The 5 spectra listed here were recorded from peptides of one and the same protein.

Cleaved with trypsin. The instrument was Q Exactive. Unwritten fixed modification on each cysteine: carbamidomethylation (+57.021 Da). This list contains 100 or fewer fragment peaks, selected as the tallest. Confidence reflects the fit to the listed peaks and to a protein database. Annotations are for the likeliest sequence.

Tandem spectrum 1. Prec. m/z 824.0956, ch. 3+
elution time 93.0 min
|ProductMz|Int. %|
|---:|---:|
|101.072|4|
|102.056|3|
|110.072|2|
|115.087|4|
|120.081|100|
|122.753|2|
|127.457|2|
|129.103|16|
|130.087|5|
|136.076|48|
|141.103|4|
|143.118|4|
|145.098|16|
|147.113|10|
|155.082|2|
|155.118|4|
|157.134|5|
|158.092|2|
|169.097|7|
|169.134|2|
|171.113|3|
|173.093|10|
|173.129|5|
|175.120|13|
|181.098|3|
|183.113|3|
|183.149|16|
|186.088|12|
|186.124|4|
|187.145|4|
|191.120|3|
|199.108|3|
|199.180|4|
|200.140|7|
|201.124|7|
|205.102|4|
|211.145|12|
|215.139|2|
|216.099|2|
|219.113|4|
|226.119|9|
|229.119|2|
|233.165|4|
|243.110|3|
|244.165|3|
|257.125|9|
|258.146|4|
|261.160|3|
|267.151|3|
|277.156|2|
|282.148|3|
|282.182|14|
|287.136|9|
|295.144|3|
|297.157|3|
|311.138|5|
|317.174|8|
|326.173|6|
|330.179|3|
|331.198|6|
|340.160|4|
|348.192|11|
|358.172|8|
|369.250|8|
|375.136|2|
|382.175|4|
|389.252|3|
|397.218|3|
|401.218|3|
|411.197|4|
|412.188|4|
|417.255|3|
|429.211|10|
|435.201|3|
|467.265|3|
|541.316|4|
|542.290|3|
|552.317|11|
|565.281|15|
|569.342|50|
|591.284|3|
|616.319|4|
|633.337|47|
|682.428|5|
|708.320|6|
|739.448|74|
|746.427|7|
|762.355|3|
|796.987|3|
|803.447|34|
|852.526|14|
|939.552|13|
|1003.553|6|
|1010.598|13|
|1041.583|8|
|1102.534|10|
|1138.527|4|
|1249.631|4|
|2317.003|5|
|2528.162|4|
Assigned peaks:
m/z 175.12: y1+
m/z 389.25: y3+
m/z 633.34: y5+
m/z 317.17: y5++
m/z 746.43: y6+
m/z 803.45: y7+
m/z 1003.55: y9+
m/z 173.09: b2+
m/z 287.14: b3+
m/z 358.17: b4+
m/z 429.21: b5+
m/z 542.29: b6+
m/z 1102.53: b11+
m/z 158.09: y1-NH3+
m/z 186.12: y3-H2O++
m/z 569.34: y5-CH4SO+
m/z 616.32: y5-NH3+
m/z 682.43: y6-CH4SO+
m/z 739.45: y7-CH4SO+
m/z 1010.60: y10-CH4SO+
m/z 155.08: b2-H2O+
m/z 340.16: b4-H2O+
m/z 411.20: b5-H2O+
m/z 412.19: b5-NH3+
m/z 145.10: a2+
m/z 330.18: a4+
m/z 401.22: a5+
m/z 257.13: internal ANA
m/z 258.15: internal SLG
m/z 102.06: imm E
m/z 120.08: imm F
Ranked matches:
  TANAAIDKTSEFFASLGIPM(ox)TLR, 99%

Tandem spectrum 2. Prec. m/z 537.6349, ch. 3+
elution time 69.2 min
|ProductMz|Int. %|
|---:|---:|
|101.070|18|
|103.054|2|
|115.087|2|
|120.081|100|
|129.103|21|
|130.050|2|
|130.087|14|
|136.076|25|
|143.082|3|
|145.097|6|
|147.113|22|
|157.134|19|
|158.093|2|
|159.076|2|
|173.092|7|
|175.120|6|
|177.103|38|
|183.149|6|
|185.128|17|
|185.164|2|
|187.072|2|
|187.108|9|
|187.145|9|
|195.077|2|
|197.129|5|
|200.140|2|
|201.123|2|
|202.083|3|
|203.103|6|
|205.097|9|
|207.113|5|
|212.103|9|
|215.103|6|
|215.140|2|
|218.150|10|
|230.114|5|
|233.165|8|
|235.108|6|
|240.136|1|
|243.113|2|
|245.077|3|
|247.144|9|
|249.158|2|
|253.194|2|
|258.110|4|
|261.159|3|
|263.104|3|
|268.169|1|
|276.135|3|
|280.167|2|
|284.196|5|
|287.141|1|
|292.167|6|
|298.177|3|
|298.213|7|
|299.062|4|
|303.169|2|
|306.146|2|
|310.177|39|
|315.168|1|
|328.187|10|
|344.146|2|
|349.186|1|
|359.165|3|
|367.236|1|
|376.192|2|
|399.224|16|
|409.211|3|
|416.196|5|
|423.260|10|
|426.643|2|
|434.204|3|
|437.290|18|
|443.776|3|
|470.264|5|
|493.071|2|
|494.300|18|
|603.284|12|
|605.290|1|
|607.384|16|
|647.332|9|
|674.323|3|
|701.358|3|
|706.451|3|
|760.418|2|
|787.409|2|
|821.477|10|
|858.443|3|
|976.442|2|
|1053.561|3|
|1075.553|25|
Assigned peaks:
m/z 147.11: y1+
m/z 310.18: y2+
m/z 423.26: y3+
m/z 494.30: y4+
m/z 607.38: y5+
m/z 706.45: y6+
m/z 821.48: y7+
m/z 205.10: b2+
m/z 434.20: b4+
m/z 129.10: y1-H2O+
m/z 130.09: y1-NH3+
m/z 292.17: y2-H2O+
m/z 416.20: b4-H2O+
m/z 701.36: b7-H2O+
m/z 177.10: a2+
m/z 115.09: internal AA-CO
m/z 143.08: internal AA
m/z 145.10: internal TA-CO
m/z 159.08: internal AD-CO
m/z 173.09: internal TA
m/z 187.07: internal AD
m/z 187.11: internal DV-CO
m/z 187.15: internal TL-CO
m/z 197.13: internal TL-H2O
m/z 212.10: internal QT-H2O
m/z 215.10: internal DV
m/z 215.14: internal TL
m/z 230.11: internal QT
m/z 258.11: internal AAD
m/z 276.14: internal FQ
m/z 284.20: internal VLA
m/z 328.19: internal DVL
m/z 399.22: internal ADVL
m/z 101.07: imm Q
m/z 120.08: imm F
m/z 136.08: imm Y
Ranked matches:
  GFQTLTAADVLAIYK, 99%
Probably mixed in: ALLAYAFALAGNQER (3+, m/z 536.62): y1+ 175.12, b2+ 185.13, b3+ 298.21, y5+ 603.28, y6+ 674.32, y7+ 787.41, y8+ 858.44

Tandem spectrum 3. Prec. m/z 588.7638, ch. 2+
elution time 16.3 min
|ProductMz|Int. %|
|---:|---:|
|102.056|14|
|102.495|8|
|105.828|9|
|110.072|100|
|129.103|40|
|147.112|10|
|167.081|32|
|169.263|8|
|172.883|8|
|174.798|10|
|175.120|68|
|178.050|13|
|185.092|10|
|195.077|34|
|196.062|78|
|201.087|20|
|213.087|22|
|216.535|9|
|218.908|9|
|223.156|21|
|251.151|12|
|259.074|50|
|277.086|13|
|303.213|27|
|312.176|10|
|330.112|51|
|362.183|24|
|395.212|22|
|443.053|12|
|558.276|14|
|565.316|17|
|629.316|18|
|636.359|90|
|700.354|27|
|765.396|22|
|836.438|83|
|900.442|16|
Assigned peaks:
m/z 175.12: y1+
m/z 312.18: y2+
m/z 558.28: y4+
m/z 629.32: y5+
m/z 700.35: y6+
m/z 900.44: y8+
m/z 277.09: b2+
m/z 395.21: y3-CH4SO+
m/z 565.32: y5-CH4SO+
m/z 636.36: y6-CH4SO+
m/z 765.40: y7-CH4SO+
m/z 836.44: y8-CH4SO+
m/z 213.09: b2-CH4SO+
m/z 259.07: b2-H2O+
m/z 330.11: b3-H2O+
m/z 102.06: a1+
m/z 110.07: imm H
Ranked matches:
  EM(ox)AEAAVM(ox)HR, 99%

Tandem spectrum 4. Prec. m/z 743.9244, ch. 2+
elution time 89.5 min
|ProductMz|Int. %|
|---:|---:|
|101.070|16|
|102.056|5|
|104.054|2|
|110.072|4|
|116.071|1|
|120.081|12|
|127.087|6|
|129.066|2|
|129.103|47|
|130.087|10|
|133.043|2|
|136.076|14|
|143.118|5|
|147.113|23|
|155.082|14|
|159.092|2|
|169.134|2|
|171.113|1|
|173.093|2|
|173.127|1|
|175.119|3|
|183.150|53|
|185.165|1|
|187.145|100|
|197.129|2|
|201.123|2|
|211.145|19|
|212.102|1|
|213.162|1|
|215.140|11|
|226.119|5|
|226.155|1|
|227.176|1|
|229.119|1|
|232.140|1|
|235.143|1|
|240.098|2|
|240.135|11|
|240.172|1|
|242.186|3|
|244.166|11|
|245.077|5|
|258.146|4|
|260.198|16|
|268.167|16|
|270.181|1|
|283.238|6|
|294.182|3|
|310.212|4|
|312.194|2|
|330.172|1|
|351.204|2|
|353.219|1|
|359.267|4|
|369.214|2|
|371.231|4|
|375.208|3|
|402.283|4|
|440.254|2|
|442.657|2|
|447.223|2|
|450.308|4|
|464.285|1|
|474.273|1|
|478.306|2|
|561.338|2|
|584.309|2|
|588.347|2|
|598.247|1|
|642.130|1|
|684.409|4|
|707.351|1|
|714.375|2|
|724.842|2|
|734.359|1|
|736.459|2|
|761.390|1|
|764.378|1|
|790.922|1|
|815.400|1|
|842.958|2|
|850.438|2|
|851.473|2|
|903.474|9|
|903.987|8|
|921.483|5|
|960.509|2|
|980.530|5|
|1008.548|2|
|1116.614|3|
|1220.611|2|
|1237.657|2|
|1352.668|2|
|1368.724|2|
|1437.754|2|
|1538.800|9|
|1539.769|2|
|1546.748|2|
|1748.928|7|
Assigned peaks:
m/z 147.11: y1+
m/z 244.17: y2+
m/z 375.21: y3+
m/z 474.27: y4+
m/z 684.41: y6+
m/z 1116.61: y10+
m/z 258.15: b2+
m/z 371.23: b3+
m/z 129.10: y1-H2O+
m/z 130.09: y1-NH3+
m/z 226.16: y2-H2O+
m/z 240.14: b2-H2O+
m/z 353.22: b3-H2O+
m/z 102.06: a1+
m/z 104.05: imm M
m/z 120.08: imm F
Ranked matches:
  EKLGFEVPLVMPK, 99%
Probably mixed in: TIPLGPLTAEEKEDYTLVLK (3+, m/z 744.08): b2+ 215.14, y2+ 260.20, b3+ 312.19, y3+ 359.27, y6+ 736.46, y8+ 980.53, y12+ 1437.75, y13+ 1538.80, y15+ 1748.93

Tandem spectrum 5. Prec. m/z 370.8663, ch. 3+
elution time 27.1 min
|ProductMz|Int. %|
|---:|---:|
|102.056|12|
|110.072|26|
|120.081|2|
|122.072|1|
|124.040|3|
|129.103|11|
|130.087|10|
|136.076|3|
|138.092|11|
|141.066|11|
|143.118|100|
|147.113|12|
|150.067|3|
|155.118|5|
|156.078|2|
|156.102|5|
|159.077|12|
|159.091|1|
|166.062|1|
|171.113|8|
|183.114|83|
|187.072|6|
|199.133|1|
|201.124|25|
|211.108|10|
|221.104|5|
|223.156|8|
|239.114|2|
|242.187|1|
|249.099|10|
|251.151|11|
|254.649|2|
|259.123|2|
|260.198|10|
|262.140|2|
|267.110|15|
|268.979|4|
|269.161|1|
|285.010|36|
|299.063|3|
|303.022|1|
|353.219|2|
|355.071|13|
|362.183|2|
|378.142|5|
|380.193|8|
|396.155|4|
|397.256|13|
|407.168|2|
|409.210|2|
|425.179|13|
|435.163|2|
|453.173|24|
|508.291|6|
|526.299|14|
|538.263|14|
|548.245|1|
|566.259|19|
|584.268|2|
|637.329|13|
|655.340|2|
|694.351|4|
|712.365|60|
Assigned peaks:
m/z 147.11: y1+
m/z 260.20: y2+
m/z 397.26: y3+
m/z 199.13: y3++
m/z 526.30: y4+
m/z 655.34: y5+
m/z 712.37: y6+
m/z 129.10: y1-H2O+
m/z 130.09: y1-NH3+
m/z 242.19: y2-H2O+
m/z 508.29: y4-H2O+
m/z 254.65: y4-H2O++
m/z 637.33: y5-H2O+
m/z 694.35: y6-H2O+
m/z 211.11: b2-H2O+
m/z 102.06: a1+
m/z 201.12: a2+
m/z 362.18: internal EHL-H2O
m/z 378.14: internal EEH-H2O
m/z 380.19: internal EHL
m/z 396.16: internal EEH
m/z 453.17: internal GEEH
m/z 110.07: imm H
Ranked matches:
  EVGIGEEHLK, 99%

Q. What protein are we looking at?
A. Alcohol dehydrogenase iron-type/glycerol dehydrogenase GldA domain-containing protein (HMPREF9195_02382, A0AA87TDX6, Treponema medium).

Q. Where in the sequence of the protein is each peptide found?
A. EKLGFEVPLVMPK (159-171), TANAAIDKTSEFFASLGIPMTLR (324-346), EVGIGEEHLK (347-356), EMAEAAVMHR (357-366), GFQTLTAADVLAIYK (374-388).

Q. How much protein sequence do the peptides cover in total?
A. The protein has 391 residues and they cover 71 of them (18%).